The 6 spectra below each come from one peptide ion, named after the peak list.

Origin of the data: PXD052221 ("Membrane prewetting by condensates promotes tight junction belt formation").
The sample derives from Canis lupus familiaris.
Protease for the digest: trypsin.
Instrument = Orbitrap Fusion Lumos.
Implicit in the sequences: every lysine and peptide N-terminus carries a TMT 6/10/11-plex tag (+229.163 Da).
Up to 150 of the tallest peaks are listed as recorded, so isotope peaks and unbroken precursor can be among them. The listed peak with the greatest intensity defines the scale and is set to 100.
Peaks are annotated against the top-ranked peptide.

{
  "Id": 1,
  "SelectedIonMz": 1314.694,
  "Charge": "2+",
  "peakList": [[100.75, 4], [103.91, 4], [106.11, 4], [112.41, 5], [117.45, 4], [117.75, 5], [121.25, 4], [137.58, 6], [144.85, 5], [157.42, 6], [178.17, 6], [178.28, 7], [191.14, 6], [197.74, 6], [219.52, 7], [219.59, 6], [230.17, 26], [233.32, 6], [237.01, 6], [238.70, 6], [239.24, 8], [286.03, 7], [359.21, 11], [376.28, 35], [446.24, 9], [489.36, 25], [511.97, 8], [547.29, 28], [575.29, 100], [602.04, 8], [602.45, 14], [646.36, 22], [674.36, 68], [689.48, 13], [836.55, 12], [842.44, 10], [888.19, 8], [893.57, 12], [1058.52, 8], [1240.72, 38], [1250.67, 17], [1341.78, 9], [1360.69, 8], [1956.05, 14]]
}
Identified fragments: 376.28 y1, 489.36 y2, 602.45 y3, 689.48 y4, 836.55 y5, 893.57 y6, 1240.72 y9, 1341.78 y10, 359.21 b1, 446.24 b2, 575.29 b3, 674.36 b4, 842.44 b6, 1058.52 b8, 547.29 a3, 646.36 a4, 230.17 cleaved tag
Ranking:
* ESEVPASETQTPSYGFSLLK | 99%
Theoretical neutral mass: 2627.3736 Da | Order taken from the database: P5-A6, S7-E8, T9-Q10, P12-Y14

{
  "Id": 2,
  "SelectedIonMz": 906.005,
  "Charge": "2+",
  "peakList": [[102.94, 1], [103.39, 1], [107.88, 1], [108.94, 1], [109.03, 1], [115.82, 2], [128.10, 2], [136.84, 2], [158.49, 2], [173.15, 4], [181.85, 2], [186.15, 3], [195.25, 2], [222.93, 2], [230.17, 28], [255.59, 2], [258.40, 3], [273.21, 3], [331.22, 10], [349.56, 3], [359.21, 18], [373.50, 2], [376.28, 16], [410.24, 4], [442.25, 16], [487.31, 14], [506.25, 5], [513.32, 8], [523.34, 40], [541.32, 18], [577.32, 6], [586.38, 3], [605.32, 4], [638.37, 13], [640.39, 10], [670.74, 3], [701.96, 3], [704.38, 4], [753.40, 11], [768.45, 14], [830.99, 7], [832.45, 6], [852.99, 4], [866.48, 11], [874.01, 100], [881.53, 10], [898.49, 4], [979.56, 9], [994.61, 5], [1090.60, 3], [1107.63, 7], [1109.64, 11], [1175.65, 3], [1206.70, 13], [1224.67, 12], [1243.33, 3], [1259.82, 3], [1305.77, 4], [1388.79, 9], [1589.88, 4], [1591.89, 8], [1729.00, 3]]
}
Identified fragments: 376.28 y1, 523.34 y2, 638.37 y3, 753.40 y4, 866.48 y5, 979.56 y6, 1107.63 y7, 1206.70 y8, 1305.77 y9, 359.21 b1, 506.25 b2, 605.32 b3, 704.38 b4, 832.45 b5, 1090.60 y7-NH3, 1388.79 y10-CH4SO, 442.25 b2-CH4SO, 541.32 b3-CH4SO, 640.39 b4-CH4SO, 768.45 b5-CH4SO, 881.53 b6-CH4SO, 994.61 b7-CH4SO, 1109.64 b8-CH4SO, 1224.67 b9-CH4SO, 331.22 a1, 577.32 a3, 874.01 precursor-CH4SO(2+), 230.17 cleaved tag
Ranking:
* EM(ox)VVQLLDDFK | 99%
Theoretical neutral mass: 1809.9952 Da | Order taken from the database: none

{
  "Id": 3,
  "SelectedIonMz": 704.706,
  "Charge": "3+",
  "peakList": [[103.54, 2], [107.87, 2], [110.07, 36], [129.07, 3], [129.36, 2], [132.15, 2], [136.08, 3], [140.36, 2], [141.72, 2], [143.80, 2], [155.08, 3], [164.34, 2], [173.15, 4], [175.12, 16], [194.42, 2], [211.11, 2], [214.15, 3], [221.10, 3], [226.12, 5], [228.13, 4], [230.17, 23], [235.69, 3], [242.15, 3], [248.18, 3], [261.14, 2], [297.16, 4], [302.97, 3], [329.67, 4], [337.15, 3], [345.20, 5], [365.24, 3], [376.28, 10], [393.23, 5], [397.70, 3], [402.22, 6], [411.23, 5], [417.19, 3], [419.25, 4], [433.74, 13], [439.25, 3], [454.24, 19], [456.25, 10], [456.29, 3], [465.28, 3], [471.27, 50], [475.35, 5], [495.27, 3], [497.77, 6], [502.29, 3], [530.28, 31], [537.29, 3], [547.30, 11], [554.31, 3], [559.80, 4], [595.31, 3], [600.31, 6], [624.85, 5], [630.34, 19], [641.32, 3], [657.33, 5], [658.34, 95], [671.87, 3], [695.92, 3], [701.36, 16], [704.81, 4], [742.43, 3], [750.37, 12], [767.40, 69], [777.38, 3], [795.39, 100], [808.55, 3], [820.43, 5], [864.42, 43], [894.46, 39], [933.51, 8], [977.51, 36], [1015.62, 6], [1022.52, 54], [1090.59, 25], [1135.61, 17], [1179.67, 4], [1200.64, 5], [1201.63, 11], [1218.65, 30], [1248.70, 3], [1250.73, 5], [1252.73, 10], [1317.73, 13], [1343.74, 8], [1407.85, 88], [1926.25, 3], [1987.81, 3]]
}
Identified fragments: 175.12 y1, 471.27 y5, 600.31 y6, 701.36 y7, 864.42 y8, 977.51 y9, 1090.59 y10, 1218.65 y11, 1317.73 y12, 345.20 b1, 402.22 b2, 530.28 b3, 658.34 b4, 795.39 b5, 894.46 b6, 1022.52 b7, 1135.61 b8, 1248.70 b9, 624.85 b9(2+), 454.24 y5-NH3, 537.29 y10-NH3(2+), 1200.64 y11-H2O, 1201.63 y11-NH3, 777.38 b5-H2O, 559.80 b8-NH3(2+), 502.29 a3, 630.34 a4, 767.40 a5, 129.07 internal-GA, 155.08 internal-PG, 214.15 internal-QL-CO, 226.12 internal-PGA, 228.13 internal-VQ, 242.15 internal-QL, 297.16 internal-PGAA, 110.07 H immonium, 136.08 Y immonium, 230.17 cleaved tag
Ranking:
* DGQQHVQLLYTEPGAAR | 99%
Theoretical neutral mass: 2111.0963 Da | Order taken from the database: P13-A16

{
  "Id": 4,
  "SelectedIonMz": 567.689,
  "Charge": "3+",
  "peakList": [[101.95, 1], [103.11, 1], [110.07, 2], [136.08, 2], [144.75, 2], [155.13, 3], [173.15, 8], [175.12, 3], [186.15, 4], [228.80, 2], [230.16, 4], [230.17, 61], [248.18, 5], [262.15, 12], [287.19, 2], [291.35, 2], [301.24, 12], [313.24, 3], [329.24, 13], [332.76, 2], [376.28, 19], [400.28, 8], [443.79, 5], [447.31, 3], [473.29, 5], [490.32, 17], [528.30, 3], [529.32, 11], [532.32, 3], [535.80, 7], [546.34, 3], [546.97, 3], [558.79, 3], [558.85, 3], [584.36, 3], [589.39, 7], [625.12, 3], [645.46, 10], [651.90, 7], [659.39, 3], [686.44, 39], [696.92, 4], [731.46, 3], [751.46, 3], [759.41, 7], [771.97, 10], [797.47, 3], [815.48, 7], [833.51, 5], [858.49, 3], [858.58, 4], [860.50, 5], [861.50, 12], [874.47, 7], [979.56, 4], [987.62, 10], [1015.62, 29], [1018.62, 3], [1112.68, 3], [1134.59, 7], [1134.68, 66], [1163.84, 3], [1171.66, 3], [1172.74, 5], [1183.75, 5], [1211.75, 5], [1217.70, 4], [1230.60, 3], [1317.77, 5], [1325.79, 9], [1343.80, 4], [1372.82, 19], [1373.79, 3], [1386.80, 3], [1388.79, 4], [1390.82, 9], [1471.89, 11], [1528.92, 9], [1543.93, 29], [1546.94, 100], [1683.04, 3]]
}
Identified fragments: 376.28 y1, 490.32 y2, 589.39 y3, 686.44 y4, 815.48 y5, 1172.74 y6, 1372.82 y8, 329.24 b1, 400.28 b2, 529.32 b3, 443.79 b4(2+), 1015.62 b5, 1112.68 b6, 1211.75 b7, 1325.79 b8, 473.29 y2-NH3, 797.47 y5-H2O, 301.24 a1, 987.62 a5, 1183.75 a7, 584.36 internal-KEP, 230.17 cleaved tag
Ranking:
* VAEKEPVNK | 99%
Theoretical neutral mass: 1700.0441 Da | Order taken from the database: none

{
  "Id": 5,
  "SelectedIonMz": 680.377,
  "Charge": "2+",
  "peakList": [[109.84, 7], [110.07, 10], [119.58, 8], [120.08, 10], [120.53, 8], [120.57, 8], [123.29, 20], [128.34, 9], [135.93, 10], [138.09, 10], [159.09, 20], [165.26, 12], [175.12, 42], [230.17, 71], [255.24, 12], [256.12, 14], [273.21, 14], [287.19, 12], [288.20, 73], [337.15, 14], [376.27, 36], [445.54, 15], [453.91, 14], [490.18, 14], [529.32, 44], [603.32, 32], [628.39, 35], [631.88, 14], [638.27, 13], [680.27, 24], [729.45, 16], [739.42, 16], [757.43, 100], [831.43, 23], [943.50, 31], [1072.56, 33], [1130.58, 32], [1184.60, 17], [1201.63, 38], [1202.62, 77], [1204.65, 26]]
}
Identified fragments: 175.12 y1, 288.20 y2, 603.32 y4, 831.43 y6, 287.19 b1, 529.32 b3, 628.39 b4, 757.43 b5, 943.50 b6, 1072.56 b7, 739.42 b5-H2O, 159.09 W immonium, 230.17 cleaved tag
Ranking:
* GLEVEWELR | 99%
Theoretical neutral mass: 1358.7397 Da | Order taken from the database: L2-E3

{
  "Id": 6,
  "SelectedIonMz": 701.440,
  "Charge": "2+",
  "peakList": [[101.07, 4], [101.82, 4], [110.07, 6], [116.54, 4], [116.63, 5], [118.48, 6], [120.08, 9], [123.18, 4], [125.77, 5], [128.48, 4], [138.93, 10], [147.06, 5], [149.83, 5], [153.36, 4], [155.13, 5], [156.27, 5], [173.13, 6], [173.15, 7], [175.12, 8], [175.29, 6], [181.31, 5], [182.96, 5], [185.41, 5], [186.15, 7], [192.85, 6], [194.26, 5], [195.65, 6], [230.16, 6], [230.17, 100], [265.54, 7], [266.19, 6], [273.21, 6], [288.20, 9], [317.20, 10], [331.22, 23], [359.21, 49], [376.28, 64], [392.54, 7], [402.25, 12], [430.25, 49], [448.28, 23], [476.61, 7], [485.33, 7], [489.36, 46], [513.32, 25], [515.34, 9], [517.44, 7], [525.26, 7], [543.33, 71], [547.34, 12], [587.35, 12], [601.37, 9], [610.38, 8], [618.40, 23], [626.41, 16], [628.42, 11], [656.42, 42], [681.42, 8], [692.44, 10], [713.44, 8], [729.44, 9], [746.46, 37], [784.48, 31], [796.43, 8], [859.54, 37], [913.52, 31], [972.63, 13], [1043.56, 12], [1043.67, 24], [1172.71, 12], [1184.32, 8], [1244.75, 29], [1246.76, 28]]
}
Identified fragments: 376.28 y1, 489.36 y2, 618.40 y3, 746.46 y4, 859.54 y5, 972.63 y6, 1043.67 y7, 359.21 b1, 430.25 b2, 543.33 b3, 656.42 b4, 784.48 b5, 913.52 b6, 729.44 y4-NH3, 331.22 a1, 402.25 a2, 515.34 a3, 628.42 a4, 692.44 precursor-H2O(2+), 101.07 Q immonium, 230.17 cleaved tag
Ranking:
* EALIQELK | 99%
Theoretical neutral mass: 1400.8645 Da | Order taken from the database: none